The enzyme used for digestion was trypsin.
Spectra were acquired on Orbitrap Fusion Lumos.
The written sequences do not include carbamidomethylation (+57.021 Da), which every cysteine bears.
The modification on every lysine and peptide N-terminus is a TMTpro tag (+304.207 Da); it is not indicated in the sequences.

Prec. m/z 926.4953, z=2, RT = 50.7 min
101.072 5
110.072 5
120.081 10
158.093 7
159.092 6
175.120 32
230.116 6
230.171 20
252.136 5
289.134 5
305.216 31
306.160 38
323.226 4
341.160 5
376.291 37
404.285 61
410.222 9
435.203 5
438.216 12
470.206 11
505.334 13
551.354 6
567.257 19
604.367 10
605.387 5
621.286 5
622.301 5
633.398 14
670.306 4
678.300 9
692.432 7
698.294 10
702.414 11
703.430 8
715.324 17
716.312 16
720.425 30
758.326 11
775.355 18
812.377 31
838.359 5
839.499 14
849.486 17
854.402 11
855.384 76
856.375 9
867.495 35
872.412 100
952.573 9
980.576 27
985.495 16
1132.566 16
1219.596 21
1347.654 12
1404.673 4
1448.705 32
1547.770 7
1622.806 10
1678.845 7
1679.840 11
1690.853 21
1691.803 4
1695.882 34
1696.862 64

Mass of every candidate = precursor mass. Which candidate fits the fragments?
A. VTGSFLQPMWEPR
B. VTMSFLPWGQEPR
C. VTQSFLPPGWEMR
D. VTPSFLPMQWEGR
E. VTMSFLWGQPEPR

Option C, VTQSFLPPGWEMR. Per candidate, the matched b and y ions number 5 for A, 5 for B, 18 for C, 5 for D and 5 for E.

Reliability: very high, 99%
Fragment matches: 872.41 -> y7 | 855.38 -> y7-NH3 | 404.29 -> b1 | 306.16 -> y2 | 376.29 -> a1 | 867.50 -> b5 | 1448.71 -> y12 | 175.12 -> y1 | 305.22 -> tag ion | 720.43 -> b4 | 980.58 -> b6 | 1219.60 -> y10 | 567.26 -> int PPGWE | 775.36 -> y6 | 849.49 -> b5-H2O | 1132.57 -> y9 | 985.50 -> y8 | 633.40 -> b3 | 839.50 -> a5 | 505.33 -> b2 | 1347.65 -> y11 | 438.22 -> int PPGW | 758.33 -> y6-NH3 | 854.40 -> y7-H2O | 702.41 -> b4-H2O | 470.21 -> int PGWE | 120.08 -> Imm-F | 678.30 -> y5 | 692.43 -> a4 | 158.09 -> y1-NH3 | 230.12 -> int TQ | 159.09 -> Imm-W | 101.07 -> Imm-Q | 252.14 -> int PPG | 289.13 -> y2-NH3 | 435.20 -> y3 | 621.29 -> y4 | 341.16 -> int PGW